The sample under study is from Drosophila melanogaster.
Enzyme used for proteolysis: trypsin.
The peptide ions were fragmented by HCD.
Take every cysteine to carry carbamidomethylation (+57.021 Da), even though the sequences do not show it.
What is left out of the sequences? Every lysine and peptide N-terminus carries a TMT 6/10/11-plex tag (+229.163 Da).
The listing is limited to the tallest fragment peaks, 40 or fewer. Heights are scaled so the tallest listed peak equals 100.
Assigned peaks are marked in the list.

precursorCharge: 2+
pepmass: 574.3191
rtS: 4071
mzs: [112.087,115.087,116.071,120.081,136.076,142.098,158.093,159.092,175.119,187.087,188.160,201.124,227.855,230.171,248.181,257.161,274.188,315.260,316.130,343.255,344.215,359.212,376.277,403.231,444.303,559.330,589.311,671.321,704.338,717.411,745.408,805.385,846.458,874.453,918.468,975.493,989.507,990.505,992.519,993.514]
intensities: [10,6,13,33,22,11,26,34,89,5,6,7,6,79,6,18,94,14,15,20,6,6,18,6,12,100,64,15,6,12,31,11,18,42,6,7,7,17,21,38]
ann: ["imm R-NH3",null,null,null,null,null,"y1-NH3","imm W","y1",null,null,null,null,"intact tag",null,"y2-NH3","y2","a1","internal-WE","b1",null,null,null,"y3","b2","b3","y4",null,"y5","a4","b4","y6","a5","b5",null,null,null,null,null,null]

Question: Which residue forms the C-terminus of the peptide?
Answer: Arginine (R)

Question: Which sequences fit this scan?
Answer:
1) LTDWEVR - 99%

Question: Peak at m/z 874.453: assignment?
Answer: Identity of m/z 874.453: b5 - the first 5 residues (LTDWE), charge 1+.

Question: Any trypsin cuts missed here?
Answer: Missed sites: 0.

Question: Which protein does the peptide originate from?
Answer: BcDNA.LD23634 (BcDNA.LD23634, Q9V3Y5), residues 460 to 466.

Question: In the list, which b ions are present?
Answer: b1, b2, b3, b4 and b5.